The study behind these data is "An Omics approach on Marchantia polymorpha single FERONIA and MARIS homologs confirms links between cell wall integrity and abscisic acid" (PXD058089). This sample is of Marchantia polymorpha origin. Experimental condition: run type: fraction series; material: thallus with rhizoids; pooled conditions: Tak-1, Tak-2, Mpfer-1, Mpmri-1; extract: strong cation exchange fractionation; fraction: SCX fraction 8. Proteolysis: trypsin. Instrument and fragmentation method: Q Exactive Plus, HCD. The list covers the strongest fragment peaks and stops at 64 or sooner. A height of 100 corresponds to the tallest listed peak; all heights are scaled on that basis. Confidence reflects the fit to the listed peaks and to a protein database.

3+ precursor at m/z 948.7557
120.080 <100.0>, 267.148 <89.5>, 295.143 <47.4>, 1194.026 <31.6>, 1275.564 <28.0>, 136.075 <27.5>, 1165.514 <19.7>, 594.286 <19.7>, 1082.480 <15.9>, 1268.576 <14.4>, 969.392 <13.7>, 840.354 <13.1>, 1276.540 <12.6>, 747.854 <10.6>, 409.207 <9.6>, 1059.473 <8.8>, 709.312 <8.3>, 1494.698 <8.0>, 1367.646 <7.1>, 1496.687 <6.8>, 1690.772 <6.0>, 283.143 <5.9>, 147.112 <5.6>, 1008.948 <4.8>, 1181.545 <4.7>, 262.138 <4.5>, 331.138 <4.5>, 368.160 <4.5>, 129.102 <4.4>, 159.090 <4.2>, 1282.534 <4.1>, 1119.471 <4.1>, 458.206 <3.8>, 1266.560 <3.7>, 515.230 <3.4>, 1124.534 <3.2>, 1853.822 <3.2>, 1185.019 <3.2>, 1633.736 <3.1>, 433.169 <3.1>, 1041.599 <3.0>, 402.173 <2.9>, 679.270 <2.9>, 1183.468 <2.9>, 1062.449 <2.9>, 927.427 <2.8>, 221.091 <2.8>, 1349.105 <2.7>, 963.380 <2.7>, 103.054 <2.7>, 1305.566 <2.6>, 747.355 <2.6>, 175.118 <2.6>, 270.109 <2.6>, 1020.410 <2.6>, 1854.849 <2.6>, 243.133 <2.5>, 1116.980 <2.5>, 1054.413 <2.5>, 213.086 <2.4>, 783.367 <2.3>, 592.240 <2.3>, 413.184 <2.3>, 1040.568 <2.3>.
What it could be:
  FFYGPDTYYGHEVSVLEMDGQFDK [99%]
Formula: C132H178N28O41S | Mass error: +1.0 ppm | Intensity explained: 84% | Cleavages seen: 21 of 23 | Protein match: Phosphoribulokinase (AXG93_4225s1160, A0A176WTE0) | Protein positions: 344-367 | Precursor neutral mass: 2843.245 Da
Matched peaks: y1 = 147.11 | y2 = 262.14 | y3 = 409.21 | y5 = 594.29 | y6 = 709.31 | y7 = 840.35 | y8 = 969.39 | y9 = 1082.48 | y10 = 1181.55 | y11 = 1268.58 | y12 = 1367.65 | y13 = 1496.69 | y14 = 1633.74 | y15 = 1690.77 | y16 = 1853.82 | y16^2 = 927.43 | y17^2 = 1008.95 | y18^2 = 1059.47 | y19^2 = 1116.98 | y20^2 = 1165.51 | y21^2 = 1194.03 | y22^2 = 1275.56 | b2 = 295.14 | b3 = 458.21 | b4 = 515.23 | y1-18 = 129.10 | y21-18^2 = 1185.02 | y22-18^2 = 1266.56 | a2 = 267.15 | int PD = 213.09 | int YG = 221.09 | int LE = 243.13 | int GPD = 270.11 | int FYG = 368.16 | int YGPD = 433.17 | imm(F) = 120.08 | imm(Y) = 136.08